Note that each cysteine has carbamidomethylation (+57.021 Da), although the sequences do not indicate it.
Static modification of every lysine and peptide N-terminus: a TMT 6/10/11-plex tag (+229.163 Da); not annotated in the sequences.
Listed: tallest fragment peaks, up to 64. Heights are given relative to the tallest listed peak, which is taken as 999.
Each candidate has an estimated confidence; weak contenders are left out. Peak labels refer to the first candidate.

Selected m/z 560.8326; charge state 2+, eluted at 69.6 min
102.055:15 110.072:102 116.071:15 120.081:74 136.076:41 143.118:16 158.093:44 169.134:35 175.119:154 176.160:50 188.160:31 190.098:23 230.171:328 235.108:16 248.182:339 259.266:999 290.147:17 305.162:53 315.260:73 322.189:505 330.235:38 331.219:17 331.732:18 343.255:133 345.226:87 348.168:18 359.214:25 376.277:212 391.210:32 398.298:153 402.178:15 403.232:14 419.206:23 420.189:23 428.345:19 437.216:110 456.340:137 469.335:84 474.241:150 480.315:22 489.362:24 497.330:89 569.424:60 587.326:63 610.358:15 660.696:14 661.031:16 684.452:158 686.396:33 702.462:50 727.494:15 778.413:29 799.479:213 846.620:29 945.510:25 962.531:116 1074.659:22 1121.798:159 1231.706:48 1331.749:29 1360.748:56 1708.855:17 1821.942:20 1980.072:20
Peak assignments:
m/z 175.119: y1 +R
m/z 322.189: y2 +F
m/z 437.216: y3 +N(+0.98)
m/z 778.413: y6 +LID
m/z 343.255: b1 +L
m/z 456.340: b2 +L
m/z 569.424: b3 +I
m/z 684.452: b4 +D
m/z 799.479: b5 +N(+0.98)
m/z 158.093: y1-NH3
m/z 305.162: y2-NH3
m/z 419.206: y3-H2O
m/z 420.189: y3-NH3
m/z 315.260: a1
m/z 428.345: a2
m/z 120.081: imm. F
m/z 230.171: whole tag
Top candidate: LLIDN(+0.98)FR, 99%
Modified residues: deamidation on N5
Molecular formula: C49[13C]4H86N11[15N]O14
Theoretical neutral mass: 1119.6491 Da
Precursor mass error: +1.4 ppm
Bonds covered: 6 of 6
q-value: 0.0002
Taxon: Bacillus subtilis
Order not shown by the fragments: none

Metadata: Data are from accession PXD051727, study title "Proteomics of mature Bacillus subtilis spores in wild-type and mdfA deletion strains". The sample analysed here came from Bacillus subtilis PY79. Experimental condition: strain: PY79; material: mature spores; extract: high pH reversed-phase peptide fraction; fraction: 4. The peptides result from digestion with trypsin. Analysis was carried out on Orbitrap Fusion.